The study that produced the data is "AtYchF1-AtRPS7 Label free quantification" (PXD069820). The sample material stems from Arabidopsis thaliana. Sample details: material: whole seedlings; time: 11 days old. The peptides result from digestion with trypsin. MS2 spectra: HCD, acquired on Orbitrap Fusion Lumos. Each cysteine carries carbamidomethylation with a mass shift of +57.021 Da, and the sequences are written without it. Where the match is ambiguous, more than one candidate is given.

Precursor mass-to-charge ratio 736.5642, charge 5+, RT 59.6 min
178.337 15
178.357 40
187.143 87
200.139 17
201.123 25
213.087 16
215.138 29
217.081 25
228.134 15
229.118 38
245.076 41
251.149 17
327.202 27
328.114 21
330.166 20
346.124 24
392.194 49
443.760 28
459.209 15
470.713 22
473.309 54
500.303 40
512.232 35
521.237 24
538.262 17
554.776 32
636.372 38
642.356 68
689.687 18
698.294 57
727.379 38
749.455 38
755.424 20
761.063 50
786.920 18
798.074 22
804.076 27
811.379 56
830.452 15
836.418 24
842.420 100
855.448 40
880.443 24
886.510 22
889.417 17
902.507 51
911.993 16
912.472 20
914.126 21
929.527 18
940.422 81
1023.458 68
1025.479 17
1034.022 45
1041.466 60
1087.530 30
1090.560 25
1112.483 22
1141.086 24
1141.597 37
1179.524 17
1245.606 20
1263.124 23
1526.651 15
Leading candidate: TALHDCLETIDETLDELHETVEDLHLYPTKK [confident, 99%]
Modifications: only the fixed ones; Formula: C160H252N40O57S; Explained intensity: 71%; Bond coverage: 18 of 30; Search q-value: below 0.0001; Measured neutral mass: 3677.785 Da; Order not fixed by the main ion series: T1-D5, D15-E16, E19-D23, P28-K31
Peak assignments:
178.337 15 ?
178.357 40 ?
187.143 87 TI-CO internal
200.139 17 ?
201.123 25 TV internal
213.087 16 ?
215.138 29 TI internal
217.081 25 DE-CO internal
228.134 15 ?
229.118 38 ID internal
245.076 41 DE internal
251.149 17 LH internal
327.202 27 PTK internal
328.114 21 DET-H2O internal
330.166 20 TID internal
346.124 24 DET internal
392.194 49 ?
443.760 28 y7(2+)
459.209 15 ETID internal
470.713 22 b8(2+)
473.309 54 y4
500.303 40 y8(2+)
512.232 35 b9-H2O(2+)
521.237 24 b9(2+)
538.262 17 b5
554.776 32 ?
636.372 38 y5
642.356 68 ?
689.687 18 y17(3+)
698.294 57 b6
727.379 38 y18(3+)
749.455 38 y6
755.424 20 ?
761.063 50 y19(3+)
786.920 18 y13(2+)
798.074 22 ?
804.076 27 y20(3+)
811.379 56 b7
830.452 15 ?
836.418 24 ?
842.420 100 y21(3+)
855.448 40 y14(2+)
880.443 24 ?
886.510 22 y7
889.417 17 ?
902.507 51 ?
911.993 16 y15(2+)
912.472 20 ?
914.126 21 ?
929.527 18 ?
940.422 81 b8
1023.458 68 b9-H2O
1025.479 17 ?
1034.022 45 y17(2+)
1041.466 60 b9
1087.530 30 ?
1090.560 25 y18(2+)
1112.483 22 ?
1141.086 24 y19(2+)
1141.597 37 y19(2+) M+1
1179.524 17 ?
1245.606 20 ?
1263.124 23 y21(2+)
1526.651 15 ?